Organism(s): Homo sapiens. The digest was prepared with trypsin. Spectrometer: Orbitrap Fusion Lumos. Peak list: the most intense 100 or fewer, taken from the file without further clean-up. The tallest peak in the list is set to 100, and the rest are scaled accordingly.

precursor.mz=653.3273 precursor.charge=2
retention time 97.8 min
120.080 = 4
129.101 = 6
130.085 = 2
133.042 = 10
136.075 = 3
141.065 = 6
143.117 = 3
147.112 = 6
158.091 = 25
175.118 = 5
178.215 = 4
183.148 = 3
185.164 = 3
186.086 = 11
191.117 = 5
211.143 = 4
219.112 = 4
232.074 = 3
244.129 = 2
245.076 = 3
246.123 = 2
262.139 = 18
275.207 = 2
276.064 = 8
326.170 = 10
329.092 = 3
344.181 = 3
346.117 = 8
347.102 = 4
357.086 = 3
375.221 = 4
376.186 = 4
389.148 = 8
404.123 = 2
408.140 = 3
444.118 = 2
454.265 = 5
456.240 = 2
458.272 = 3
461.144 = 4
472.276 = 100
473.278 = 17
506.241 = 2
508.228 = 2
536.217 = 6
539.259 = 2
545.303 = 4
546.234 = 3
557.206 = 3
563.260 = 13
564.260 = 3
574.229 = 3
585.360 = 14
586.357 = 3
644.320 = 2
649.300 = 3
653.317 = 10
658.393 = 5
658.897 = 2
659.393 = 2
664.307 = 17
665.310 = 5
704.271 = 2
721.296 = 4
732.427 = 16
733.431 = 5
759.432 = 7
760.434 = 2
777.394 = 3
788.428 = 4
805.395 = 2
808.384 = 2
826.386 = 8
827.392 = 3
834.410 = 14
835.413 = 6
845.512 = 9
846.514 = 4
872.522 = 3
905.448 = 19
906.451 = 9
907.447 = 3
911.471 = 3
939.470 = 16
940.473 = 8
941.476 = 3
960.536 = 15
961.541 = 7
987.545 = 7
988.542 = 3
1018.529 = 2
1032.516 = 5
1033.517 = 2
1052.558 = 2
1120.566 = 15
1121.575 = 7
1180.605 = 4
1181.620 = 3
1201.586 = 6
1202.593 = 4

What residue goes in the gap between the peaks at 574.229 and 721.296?
Subtraction gives 147.067, which matches the residue mass of phenylalanine (F) (147.068).

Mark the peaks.
147.112 = y1 +K; 262.139 = y2 +D; 375.221 = y3 +L; 472.276 = y4 +P; 585.360 = y5 +I; 732.427 = y6 +F; 845.512 = y7 +L; 960.536 = y8 +D; 1120.566 = y9 +C(cam); 186.086 = b2 +NA; 346.117 = b3 +C(cam); 461.144 = b4 +D; 574.229 = b5 +L; 721.296 = b6 +F; 129.101 = y1-H2O; 130.085 = y1-NH3; 244.129 = y2-H2O; 454.265 = y4-H2O; 329.092 = b3-NH3; 444.118 = b4-NH3; 557.206 = b5-NH3; 704.271 = b6-NH3; 158.091 = a2; 546.234 = a5; 644.320 = precursor-H2O^2+; 183.148 = IP-CO internal; 211.143 = IP internal; 232.074 = AC(cam) internal; 276.064 = C(cam)D internal; 326.170 = PLD internal; 347.102 = AC(cam)D internal; 376.186 = DLF internal; 389.148 = C(cam)DL internal; 536.217 = C(cam)DLF internal; 120.080 = imm(F); 133.042 = imm(C(cam)); 473.278 = y4 13C; 733.431 = y6 13C; 846.514 = y7 13C; 961.541 = y8 13C; 1121.575 = y9 13C

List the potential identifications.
{"NAC(cam)DLFIPLDK": 0.99}